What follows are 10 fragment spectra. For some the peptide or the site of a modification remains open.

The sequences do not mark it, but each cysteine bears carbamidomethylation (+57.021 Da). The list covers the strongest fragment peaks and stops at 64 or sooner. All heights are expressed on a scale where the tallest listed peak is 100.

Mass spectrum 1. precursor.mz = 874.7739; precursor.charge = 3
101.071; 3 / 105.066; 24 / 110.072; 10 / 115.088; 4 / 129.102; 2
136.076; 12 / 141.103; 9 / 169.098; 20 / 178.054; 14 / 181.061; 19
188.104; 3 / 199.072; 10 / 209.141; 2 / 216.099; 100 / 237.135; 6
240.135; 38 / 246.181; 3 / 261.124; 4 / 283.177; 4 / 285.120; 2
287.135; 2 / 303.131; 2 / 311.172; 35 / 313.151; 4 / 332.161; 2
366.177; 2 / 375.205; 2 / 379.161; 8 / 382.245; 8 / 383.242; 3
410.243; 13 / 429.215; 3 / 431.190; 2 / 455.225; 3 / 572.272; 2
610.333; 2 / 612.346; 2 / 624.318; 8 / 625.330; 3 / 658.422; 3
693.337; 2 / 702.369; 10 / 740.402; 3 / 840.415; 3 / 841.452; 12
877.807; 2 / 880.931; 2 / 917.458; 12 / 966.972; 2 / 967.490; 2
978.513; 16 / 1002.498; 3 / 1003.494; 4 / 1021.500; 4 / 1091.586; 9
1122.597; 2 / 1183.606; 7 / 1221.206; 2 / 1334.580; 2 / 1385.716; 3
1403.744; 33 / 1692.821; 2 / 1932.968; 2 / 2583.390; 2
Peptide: SQYPAAAVGSSAQPSQIHTQTQHVK selected as M+1 (0.98)
Share of listed intensity explained: 72%; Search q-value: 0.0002; Protein: Uncharacterized protein (NCU09483, V5IQD1)
Peaks accounted for: 246.18 -> y2; 383.24 -> y3; 612.35 -> y5; 740.40 -> y6; 841.45 -> y7; 978.51 -> y8; 1091.59 -> y9; 610.33 -> y10++; 1403.74 -> y12; 702.37 -> y12++; 917.46 -> y17++; 1932.97 -> y18; 1002.50 -> y19++; 216.10 -> b2; 379.16 -> b3; 129.10 -> y1-H2O; 1385.72 -> y12-H2O; 199.07 -> b2-NH3; 188.10 -> a2; 141.10 -> PA-CO internal; 169.10 -> PA internal; 209.14 -> HV-CO internal; 237.14 -> HV internal; 240.14 -> PAA internal; 261.12 -> YP internal; 287.14 -> SAQ internal; 303.13 -> GSSA internal; 311.17 -> PAAA internal; 313.15 -> QPS internal; 332.16 -> YPA internal; 101.07 -> Q immonium; 110.07 -> H immonium; 136.08 -> Y immonium

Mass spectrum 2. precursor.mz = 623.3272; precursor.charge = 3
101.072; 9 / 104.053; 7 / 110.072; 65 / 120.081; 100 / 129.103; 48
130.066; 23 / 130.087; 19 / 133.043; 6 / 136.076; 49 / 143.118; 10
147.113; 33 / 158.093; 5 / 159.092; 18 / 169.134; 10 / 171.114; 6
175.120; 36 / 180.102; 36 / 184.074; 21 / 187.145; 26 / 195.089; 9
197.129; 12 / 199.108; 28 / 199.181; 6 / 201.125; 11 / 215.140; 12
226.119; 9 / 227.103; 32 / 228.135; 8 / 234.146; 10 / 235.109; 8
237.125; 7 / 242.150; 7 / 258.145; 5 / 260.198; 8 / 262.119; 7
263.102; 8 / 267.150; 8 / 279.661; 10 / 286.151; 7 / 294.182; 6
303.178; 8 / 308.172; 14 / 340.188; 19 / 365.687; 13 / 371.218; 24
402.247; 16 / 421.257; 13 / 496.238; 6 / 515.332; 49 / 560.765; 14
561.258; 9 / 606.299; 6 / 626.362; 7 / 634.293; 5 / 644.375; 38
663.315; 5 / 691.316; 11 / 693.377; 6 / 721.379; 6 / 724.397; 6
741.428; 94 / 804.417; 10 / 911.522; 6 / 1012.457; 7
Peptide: FDNKWTYGLPELVQR selected as M+2 (0.99)
Share of listed intensity explained: 53%; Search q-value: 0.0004; Protein: Protein arg-6, mitochondrial (arg-6, P54898)
Peaks accounted for: 175.12 -> y1; 303.18 -> y2; 402.25 -> y3; 515.33 -> y4; 644.38 -> y5; 741.43 -> y6; 371.22 -> y6++; 263.10 -> b2; 691.32 -> b5; 1012.46 -> b8; 158.09 -> y1-NH3; 286.15 -> y2-NH3; 626.36 -> y5-H2O; 724.40 -> y6-NH3; 235.11 -> a2; 143.12 -> GL-CO internal; 171.11 -> GL internal; 199.11 -> PE-CO internal; 227.10 -> PE internal; 228.14 -> VQ internal; 340.19 -> LPE internal; 101.07 -> Q immonium; 120.08 -> F immonium; 136.08 -> Y immonium; 159.09 -> W immonium

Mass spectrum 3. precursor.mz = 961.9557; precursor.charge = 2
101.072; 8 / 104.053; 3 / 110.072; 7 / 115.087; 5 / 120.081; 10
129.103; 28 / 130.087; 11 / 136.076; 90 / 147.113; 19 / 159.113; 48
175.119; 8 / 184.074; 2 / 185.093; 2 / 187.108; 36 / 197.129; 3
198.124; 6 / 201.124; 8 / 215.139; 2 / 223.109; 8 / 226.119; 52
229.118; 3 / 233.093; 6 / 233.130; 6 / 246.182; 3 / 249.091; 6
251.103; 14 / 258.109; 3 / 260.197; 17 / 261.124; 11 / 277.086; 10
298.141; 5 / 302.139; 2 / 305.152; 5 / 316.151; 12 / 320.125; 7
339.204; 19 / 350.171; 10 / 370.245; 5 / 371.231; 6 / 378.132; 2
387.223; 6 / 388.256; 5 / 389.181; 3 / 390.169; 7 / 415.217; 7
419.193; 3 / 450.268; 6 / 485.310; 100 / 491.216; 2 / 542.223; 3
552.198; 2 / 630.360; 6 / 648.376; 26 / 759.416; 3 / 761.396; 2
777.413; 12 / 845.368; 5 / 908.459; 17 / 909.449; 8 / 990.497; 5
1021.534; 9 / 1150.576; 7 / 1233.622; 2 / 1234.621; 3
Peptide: SVYSSTM(+15.99)ELMEYPQIK selected as M+1 (0.99)
Share of listed intensity explained: 82%; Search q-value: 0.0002; Protein: Probable ATP-citrate synthase subunit 1 (B14D6.310, Q8X097)
Peaks accounted for: 147.11 -> y1; 260.20 -> y2; 388.26 -> y3; 485.31 -> y4; 648.38 -> y5; 777.41 -> y6; 908.46 -> y7; 1021.53 -> y8; 1150.58 -> y9; 187.11 -> b2; 350.17 -> b3; 129.10 -> y1-H2O; 130.09 -> y1-NH3; 370.25 -> y3-H2O; 371.23 -> y3-NH3; 759.42 -> y6-H2O; 1233.62 -> y10-CH4SO; 419.19 -> b4-H2O; 159.11 -> a2; 198.12 -> PQ-CO internal; 223.11 -> YS-CO internal; 226.12 -> PQ internal; 233.09 -> YS-H2O internal; 233.13 -> YP-CO internal; 249.09 -> TM(+15.99) internal; 251.10 -> YS internal; 261.12 -> YP internal; 277.09 -> M(+15.99)E internal; 339.20 -> PQI internal; 378.13 -> TM(+15.99)E internal; 389.18 -> YPQ internal; 390.17 -> M(+15.99)EL internal; 491.22 -> TM(+15.99)EL internal; 101.07 -> Q immonium; 104.05 -> M immonium; 136.08 -> Y immonium; 1234.62 -> y10-CH4SO iso1

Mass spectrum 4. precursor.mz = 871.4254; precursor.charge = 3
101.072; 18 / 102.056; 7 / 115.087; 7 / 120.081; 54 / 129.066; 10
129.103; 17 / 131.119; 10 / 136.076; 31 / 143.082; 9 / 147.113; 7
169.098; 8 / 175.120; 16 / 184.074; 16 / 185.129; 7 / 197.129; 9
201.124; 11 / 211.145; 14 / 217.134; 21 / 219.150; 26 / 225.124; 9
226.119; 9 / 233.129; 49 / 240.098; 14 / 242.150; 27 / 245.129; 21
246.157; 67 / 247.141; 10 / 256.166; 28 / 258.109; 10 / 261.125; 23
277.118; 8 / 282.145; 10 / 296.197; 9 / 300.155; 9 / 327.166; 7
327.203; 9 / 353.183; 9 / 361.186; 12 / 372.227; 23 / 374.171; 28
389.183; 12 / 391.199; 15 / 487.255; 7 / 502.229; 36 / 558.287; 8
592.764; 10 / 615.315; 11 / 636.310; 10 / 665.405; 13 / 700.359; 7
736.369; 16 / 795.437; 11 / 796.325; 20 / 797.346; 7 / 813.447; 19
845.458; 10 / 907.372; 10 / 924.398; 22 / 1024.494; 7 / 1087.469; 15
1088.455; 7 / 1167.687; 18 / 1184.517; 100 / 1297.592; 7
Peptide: AALATTGNLPFEQLPYQCFQDAR selected as M+1 (0.98)
Share of listed intensity explained: 68%; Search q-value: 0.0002; Protein: Large ribosomal subunit protein mL38 (mrpl35, Q7RXV8)
Peaks accounted for: 175.12 -> y1; 246.16 -> y2; 361.19 -> y3; 245.13 -> y4++; 636.31 -> y5; 924.40 -> y7; 1087.47 -> y8; 1184.52 -> y9; 592.76 -> y9++; 1297.59 -> y10; 143.08 -> b2; 256.17 -> b3; 327.20 -> b4; 700.36 -> b8; 813.45 -> b9; 907.37 -> y7-NH3; 795.44 -> b9-H2O; 115.09 -> a2; 185.13 -> AL internal; 211.15 -> LP internal; 233.13 -> PY-CO internal; 240.10 -> EQ-H2O internal; 242.15 -> QL internal; 258.11 -> EQ internal; 261.13 -> PY internal; 277.12 -> FE internal; 374.17 -> PFE internal; 389.18 -> PYQ internal; 487.26 -> LPFE internal; 502.23 -> PFEQ internal; 615.32 -> PFEQL internal; 101.07 -> Q immonium; 102.06 -> E immonium; 120.08 -> F immonium; 136.08 -> Y immonium

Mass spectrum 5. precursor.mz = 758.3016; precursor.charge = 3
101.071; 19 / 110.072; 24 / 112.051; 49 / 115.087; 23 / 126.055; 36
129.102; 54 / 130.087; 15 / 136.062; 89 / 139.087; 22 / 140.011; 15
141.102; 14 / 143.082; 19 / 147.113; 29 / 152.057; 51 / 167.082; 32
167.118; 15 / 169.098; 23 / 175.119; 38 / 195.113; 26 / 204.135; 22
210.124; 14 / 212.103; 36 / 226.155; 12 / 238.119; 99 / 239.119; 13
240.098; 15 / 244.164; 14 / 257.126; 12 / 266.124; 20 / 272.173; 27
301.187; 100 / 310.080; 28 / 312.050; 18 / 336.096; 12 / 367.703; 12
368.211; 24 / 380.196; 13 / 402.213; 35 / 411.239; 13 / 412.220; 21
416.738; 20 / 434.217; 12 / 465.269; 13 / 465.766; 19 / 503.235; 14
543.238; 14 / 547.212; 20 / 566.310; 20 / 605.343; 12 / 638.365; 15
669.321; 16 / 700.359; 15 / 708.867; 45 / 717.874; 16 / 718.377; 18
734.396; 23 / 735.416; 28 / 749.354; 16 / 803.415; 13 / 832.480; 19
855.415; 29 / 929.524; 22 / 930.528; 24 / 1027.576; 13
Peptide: AAS(+79.97)PALSDVDT(+79.97)PSS(+79.97)PAHQPGK (0.65) or AAS(+79.97)PALS(+79.97)DVDTPSS(+79.97)PAHQPGK (0.25)
Protein: INO80 chromatin remodeling complex (NCU01362, Q1K6N4)
Peaks accounted for (top candidate): 147.11 -> y1; 204.14 -> y2; 301.19 -> y3; 566.31 -> y5; 734.40 -> y7; 367.70 -> y7++; 543.24 -> y10++; 143.08 -> b2; 310.08 -> b3; 129.10 -> y1-H2O; 130.09 -> y1-NH3; 411.24 -> y4-H2O; 412.22 -> y4-NH3; 803.42 -> y8-H3PO4; 402.21 -> y8-H3PO4++; 212.10 -> b3-H3PO4; 380.20 -> b5-H3PO4; 115.09 -> a2; 336.10 -> AS(+79.97)P internal; 434.22 -> PAHQ internal; 101.07 -> Q immonium; 110.07 -> H immonium

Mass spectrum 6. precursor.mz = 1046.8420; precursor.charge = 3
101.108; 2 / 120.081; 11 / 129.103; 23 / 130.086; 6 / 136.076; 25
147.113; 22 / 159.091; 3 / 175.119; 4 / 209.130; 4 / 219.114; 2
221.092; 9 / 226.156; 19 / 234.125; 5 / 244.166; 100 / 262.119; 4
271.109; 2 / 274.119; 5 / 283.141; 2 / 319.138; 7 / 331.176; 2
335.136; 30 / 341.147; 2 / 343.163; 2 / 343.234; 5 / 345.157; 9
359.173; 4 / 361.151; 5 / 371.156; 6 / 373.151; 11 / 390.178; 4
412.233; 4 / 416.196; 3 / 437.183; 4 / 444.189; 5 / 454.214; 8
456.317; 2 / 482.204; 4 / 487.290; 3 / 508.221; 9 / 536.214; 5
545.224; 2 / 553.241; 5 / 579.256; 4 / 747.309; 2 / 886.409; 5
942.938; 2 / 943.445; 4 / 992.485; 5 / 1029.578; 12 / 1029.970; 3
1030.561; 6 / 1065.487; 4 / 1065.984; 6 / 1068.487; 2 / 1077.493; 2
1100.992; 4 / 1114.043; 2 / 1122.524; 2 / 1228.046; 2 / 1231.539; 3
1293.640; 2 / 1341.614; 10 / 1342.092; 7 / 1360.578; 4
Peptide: YGNFAAGTEPWKEYGRPNDWN(+0.98)IDLVPK (0.60) or YGNFAAGTEPWKEYGRPNDWNIDLVPK selected as M+1 (0.20) or YGNFAAGTEPWKEYGRPN(+0.98)DWNIDLVPK (0.10)
Protein: Rab GDP dissociation inhibitor (NCU05288, Q7S909)
Peaks accounted for (top candidate): 147.11 -> y1; 244.17 -> y2; 343.23 -> y3; 456.32 -> y4; 1293.64 -> y22++; 992.49 -> y26+++; 221.09 -> b2; 335.14 -> b3; 482.20 -> b4; 553.24 -> b5; 1077.49 -> b19++; 1228.05 -> b21++; 1342.09 -> b23++; 129.10 -> y1-H2O; 130.09 -> y1-NH3; 226.16 -> y2-H2O; 536.21 -> b5-NH3; 1068.49 -> b19-H2O++; 219.11 -> FA internal; 234.13 -> NF-CO internal; 262.12 -> NF internal; 319.14 -> GNF internal; 390.18 -> GNFA internal; 412.23 -> PWK internal; 101.11 -> K immonium; 120.08 -> F immonium; 136.08 -> Y immonium; 159.09 -> W immonium

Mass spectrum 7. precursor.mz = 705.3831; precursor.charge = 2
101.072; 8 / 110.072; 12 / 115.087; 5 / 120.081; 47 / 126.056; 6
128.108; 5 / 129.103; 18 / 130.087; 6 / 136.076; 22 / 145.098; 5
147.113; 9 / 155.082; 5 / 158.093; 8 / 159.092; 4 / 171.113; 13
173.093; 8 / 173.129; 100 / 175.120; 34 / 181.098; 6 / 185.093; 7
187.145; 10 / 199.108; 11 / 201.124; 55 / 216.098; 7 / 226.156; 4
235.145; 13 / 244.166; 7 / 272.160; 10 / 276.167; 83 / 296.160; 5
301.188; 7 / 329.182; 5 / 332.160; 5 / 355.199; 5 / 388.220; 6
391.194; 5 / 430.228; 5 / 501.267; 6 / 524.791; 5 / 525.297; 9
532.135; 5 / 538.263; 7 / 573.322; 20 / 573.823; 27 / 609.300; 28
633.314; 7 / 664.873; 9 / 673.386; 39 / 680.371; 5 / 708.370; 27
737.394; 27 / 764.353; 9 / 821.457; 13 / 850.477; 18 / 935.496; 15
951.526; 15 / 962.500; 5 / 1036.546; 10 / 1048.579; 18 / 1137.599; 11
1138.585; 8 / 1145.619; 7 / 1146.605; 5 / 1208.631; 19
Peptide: TVATTNLVAFDTR selected as M+1 (0.99)
Share of listed intensity explained: 56%; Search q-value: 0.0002; Protein: DNA topoisomerase 2 (NCU06338, V5IMJ3)
Peaks accounted for: 175.12 -> y1; 276.17 -> y2; 391.19 -> y3; 538.26 -> y4; 609.30 -> y5; 708.37 -> y6; 821.46 -> y7; 935.50 -> y8; 1036.55 -> y9; 1137.60 -> y10; 1208.63 -> y11; 201.12 -> b2; 272.16 -> b3; 158.09 -> y1-NH3; 355.20 -> b4-H2O; 173.13 -> a2; 244.17 -> a3; 145.10 -> AT-CO internal; 155.08 -> AT-H2O internal; 171.11 -> VA internal; 173.09 -> AT internal; 216.10 -> TN internal; 329.18 -> TNL internal; 430.23 -> TTNL internal; 120.08 -> F immonium

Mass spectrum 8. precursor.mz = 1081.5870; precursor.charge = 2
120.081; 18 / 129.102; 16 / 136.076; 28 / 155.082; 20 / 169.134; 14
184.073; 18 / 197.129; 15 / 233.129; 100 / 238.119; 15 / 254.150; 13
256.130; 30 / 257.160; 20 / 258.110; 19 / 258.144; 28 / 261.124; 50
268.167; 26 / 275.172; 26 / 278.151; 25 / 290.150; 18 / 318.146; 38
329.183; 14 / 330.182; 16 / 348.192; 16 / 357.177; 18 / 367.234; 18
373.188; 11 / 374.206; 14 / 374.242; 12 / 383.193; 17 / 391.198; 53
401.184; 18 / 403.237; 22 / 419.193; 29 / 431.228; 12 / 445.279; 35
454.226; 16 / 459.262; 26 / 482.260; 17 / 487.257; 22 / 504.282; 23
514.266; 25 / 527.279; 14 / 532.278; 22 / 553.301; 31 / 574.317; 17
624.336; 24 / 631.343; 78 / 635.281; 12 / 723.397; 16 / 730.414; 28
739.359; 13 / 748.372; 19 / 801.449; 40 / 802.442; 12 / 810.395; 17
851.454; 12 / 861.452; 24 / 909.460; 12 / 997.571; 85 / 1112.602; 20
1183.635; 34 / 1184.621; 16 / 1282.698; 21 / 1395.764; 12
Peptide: TGPYLSFLVADPVAVGEAVQK selected as M+1 (0.99)
Share of listed intensity explained: 77%; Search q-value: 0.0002; Protein: Elongation factor 3 (NCU09903, Q7S0E4)
Peaks accounted for: 275.17 -> y2; 374.24 -> y3; 445.28 -> y4; 574.32 -> y5; 631.34 -> y6; 730.41 -> y7; 801.45 -> y8; 997.57 -> y10; 1112.60 -> y11; 1183.64 -> y12; 1282.70 -> y13; 256.13 -> b3; 419.19 -> b4; 532.28 -> b5; 129.10 -> y1-H2O; 257.16 -> y2-H2O; 258.14 -> y2-NH3; 238.12 -> b3-H2O; 401.18 -> b4-H2O; 514.27 -> b5-H2O; 748.37 -> b7-H2O; 861.45 -> b8-H2O; 391.20 -> a4; 504.28 -> a5; 155.08 -> GP internal; 169.13 -> PV-CO internal; 197.13 -> PV internal; 233.13 -> PY-CO internal; 258.11 -> GEA internal; 261.12 -> PY internal; 268.17 -> PVA internal; 318.15 -> GPY internal; 330.18 -> LSF-H2O internal; 348.19 -> LSF internal; 357.18 -> AVGE internal; 367.23 -> PVAV internal; 374.21 -> PYL internal; 383.19 -> VADP internal; 431.23 -> GPYL internal; 553.30 -> PVAVGE internal; 120.08 -> F immonium; 136.08 -> Y immonium

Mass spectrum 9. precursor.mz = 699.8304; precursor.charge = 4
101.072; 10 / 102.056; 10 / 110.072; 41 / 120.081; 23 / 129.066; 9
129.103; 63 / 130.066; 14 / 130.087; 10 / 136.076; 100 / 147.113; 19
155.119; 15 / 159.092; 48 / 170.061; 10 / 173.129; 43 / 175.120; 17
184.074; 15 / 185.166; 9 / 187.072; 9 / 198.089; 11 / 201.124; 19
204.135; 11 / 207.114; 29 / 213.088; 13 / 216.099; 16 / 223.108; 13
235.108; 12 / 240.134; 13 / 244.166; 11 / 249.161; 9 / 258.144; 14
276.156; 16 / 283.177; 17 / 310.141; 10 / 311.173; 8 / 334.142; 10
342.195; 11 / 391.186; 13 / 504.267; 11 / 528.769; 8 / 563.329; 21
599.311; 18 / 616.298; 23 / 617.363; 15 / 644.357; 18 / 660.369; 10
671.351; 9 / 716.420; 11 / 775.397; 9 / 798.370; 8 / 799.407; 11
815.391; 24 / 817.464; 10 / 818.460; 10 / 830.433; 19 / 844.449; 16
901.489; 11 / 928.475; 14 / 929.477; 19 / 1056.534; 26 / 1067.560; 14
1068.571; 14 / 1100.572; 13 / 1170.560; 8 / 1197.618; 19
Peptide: AGSIYADEFLAHYCPPDLDEQQKK selected as M+1 (0.90)
Share of listed intensity explained: 38%; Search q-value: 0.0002; Protein: RanBD1 domain-containing protein (NCU06644, Q1K6W4)
Peaks accounted for: 147.11 -> y1; 660.37 -> y5; 775.40 -> y6; 1100.57 -> y9; 1197.62 -> y10; 599.31 -> y10++; 129.07 -> b2; 216.10 -> b3; 129.10 -> y1-H2O; 130.09 -> y1-NH3; 198.09 -> b3-H2O; 311.17 -> b4-H2O; 101.07 -> a2; 240.13 -> GSI-H2O internal; 258.14 -> GSI internal; 310.14 -> PPD internal; 102.06 -> E immonium; 110.07 -> H immonium; 120.08 -> F immonium; 136.08 -> Y immonium

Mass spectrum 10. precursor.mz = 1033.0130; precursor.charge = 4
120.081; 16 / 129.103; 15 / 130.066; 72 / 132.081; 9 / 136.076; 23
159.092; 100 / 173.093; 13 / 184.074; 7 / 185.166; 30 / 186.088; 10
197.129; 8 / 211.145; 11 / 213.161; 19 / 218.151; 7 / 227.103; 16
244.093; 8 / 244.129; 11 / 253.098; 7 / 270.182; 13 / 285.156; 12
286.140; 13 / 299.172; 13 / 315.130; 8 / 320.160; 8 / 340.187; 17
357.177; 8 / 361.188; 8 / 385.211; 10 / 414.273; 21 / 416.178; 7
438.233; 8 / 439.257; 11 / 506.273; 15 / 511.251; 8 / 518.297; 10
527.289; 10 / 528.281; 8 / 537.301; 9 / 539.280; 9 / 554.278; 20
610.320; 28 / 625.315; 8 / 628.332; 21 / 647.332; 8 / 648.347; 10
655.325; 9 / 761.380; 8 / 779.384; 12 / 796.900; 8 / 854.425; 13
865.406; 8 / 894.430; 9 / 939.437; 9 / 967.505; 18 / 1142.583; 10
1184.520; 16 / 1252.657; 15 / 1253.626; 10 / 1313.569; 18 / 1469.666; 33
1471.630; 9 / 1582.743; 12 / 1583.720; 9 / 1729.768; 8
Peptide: VLGDAATPEIVDAWTAAYGVLANVFIGVEGGMYEENEKK selected as M+2 (0.55) or VLGDAATPEIVDAWTAAYGVLAN(+0.98)VFIGVEGGMYEENEKK selected as M+1 (0.35)
Protein: nitric oxide dioxygenase (NCU10051, Q7S074)
Peaks accounted for (top candidate): 518.30 -> y4; 647.33 -> y5; 939.44 -> y7; 1184.52 -> y10; 1313.57 -> y11; 1469.67 -> y13; 1582.74 -> y14; 865.41 -> y15++; 213.16 -> b2; 270.18 -> b3; 385.21 -> b4; 527.29 -> b6; 628.33 -> b7; 854.43 -> b9; 967.51 -> b10; 1252.66 -> b13; 129.10 -> y1-H2O; 438.23 -> b5-H2O; 610.32 -> b7-H2O; 185.17 -> a2; 173.09 -> AT internal; 186.09 -> AN internal; 227.10 -> PE internal; 244.09 -> EN internal; 244.13 -> AAT internal; 285.16 -> ANV internal; 286.14 -> LGD internal; 299.17 -> LAN internal; 315.13 -> GDAA internal; 320.16 -> YGV internal; 340.19 -> PEI internal; 357.18 -> LGDA internal; 361.19 -> NVF internal; 439.26 -> PEIV internal; 120.08 -> F immonium; 136.08 -> Y immonium; 159.09 -> W immonium

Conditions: Species sampled: Neurospora crassa. Proteolytic enzyme: trypsin. The measurements were made on Q Exactive.